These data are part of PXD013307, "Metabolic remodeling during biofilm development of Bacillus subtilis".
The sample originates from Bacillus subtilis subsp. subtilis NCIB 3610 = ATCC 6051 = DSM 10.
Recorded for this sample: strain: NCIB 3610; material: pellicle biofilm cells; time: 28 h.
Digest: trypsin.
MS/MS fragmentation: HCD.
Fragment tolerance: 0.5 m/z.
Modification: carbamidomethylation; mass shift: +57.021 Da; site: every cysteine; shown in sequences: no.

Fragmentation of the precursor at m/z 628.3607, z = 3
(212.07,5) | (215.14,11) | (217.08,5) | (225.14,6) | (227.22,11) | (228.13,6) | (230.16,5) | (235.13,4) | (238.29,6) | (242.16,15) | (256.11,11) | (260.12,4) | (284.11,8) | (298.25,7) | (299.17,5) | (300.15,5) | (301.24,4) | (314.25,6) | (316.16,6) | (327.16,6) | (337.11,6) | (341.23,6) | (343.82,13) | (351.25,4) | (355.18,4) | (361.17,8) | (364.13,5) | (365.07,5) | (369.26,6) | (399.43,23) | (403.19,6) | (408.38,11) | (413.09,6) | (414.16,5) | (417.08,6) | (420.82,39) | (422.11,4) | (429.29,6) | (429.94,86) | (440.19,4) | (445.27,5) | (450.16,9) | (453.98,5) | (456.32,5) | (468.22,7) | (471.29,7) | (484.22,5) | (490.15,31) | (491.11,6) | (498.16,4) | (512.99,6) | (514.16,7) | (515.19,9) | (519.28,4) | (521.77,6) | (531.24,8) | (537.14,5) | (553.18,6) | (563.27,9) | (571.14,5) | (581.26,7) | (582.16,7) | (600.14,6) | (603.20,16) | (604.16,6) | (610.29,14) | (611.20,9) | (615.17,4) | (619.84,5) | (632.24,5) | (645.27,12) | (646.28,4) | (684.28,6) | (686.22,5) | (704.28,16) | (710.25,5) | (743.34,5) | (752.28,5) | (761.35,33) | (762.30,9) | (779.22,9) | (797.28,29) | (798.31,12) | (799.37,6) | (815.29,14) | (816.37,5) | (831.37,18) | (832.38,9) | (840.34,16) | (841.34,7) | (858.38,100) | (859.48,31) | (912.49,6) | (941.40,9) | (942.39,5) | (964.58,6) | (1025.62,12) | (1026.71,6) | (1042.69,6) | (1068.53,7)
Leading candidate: ILGPSIFSPLPGTISVER (99%)
Share of listed intensity explained: 50%
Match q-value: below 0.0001
Protein match: Dihydrolipoyl dehydrogenase (bfmBC, P54533)
Protein positions: 116-133
Measured neutral mass: 1882.060 Da
Order taken from the database: P4-S5, F7-S8, V16-R18
Explained peaks: 403.19 [y_3]; 490.15 [y_4]; 603.20 [y_5]; 704.28 [y_6]; 761.35 [y_7]; 858.38 [y_8]; 429.94 [y_8^2+]; 1068.53 [y_10]; 227.22 [b_2]; 284.11 [b_3]; 468.22 [b_5]; 581.26 [b_6]; 815.29 [b_8]; 408.38 [b_8^2+]; 912.49 [b_9]; 1025.62 [b_10]; 840.34 [y_8-18]; 450.16 [b_5-18]; 563.27 [b_6-18]; 797.28 [b_8-18]; 256.11 [a_3]; 491.11 [y_4 isotope]; 604.16 [y_5 isotope]; 762.30 [y_7 isotope]; 798.31 [b_8-18 isotope]; 816.37 [b_8 isotope]; 859.48 [y_8 isotope]; 1026.71 [b_10 isotope]